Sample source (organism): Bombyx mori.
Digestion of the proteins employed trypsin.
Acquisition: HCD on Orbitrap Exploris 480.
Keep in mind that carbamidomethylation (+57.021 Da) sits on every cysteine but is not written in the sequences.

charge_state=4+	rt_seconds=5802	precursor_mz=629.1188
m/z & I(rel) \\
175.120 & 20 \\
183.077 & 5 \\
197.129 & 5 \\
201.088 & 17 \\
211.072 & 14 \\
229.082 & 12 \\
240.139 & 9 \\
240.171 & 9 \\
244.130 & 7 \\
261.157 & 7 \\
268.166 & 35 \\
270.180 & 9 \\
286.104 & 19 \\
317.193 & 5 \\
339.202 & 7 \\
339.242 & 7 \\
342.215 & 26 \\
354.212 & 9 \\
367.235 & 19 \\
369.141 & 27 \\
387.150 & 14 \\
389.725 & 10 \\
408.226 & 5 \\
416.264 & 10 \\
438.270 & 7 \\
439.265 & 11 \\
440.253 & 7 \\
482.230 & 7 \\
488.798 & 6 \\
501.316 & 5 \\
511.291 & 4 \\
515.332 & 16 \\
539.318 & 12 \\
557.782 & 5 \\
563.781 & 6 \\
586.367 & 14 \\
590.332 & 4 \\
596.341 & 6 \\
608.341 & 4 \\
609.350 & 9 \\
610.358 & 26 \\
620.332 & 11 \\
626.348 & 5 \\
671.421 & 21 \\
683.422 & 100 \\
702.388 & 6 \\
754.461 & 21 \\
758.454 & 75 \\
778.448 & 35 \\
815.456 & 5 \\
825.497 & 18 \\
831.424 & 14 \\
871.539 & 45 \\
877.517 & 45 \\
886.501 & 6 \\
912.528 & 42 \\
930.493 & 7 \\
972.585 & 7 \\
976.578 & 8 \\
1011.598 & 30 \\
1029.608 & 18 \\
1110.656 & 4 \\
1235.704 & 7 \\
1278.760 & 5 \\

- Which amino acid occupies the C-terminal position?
  The residue is arginine (R).

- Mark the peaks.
  y1 +R 175.120, y3 +AA 317.193, y4 +V 416.264, y5 +V 515.332, y6 +A 586.367, y7 +P 683.422, y7^2+ 342.215, y8 +A 754.461, y9 +A 825.497, y10 +S 912.528, y11 +V 1011.598, y12 +V 1110.656, y14 +PA 1278.760, b2 +KD 244.130, b4 +PV 440.253, b5 +V 539.318, b6 +A 610.358, b7^2+ +P 354.212, b8 +A 778.448, b8^2+ 389.725, b9 +V 877.517, b9^2+ 439.265, b10 +V 976.578, b10^2+ 488.798, b13 +STA 1235.704, b5-H2O^2+ 261.157, b13-H2O^2+ 609.350, internal PV 197.129, internal VAP 268.166, internal VVA 270.180, internal VAPA 339.202, internal PVVA 367.235, internal PAVVA 438.270

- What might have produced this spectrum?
  KDPVVAPAVVSTAPAVVSAAPAVVAAR
Chance of being right: 99%

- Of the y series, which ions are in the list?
  y1, y3, y4, y5, y6, y7, y8, y9, y10, y11, y12 and y14.

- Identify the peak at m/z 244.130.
  It is b2 at m/z 244.130: the first 2 residues (KD), charge 1+.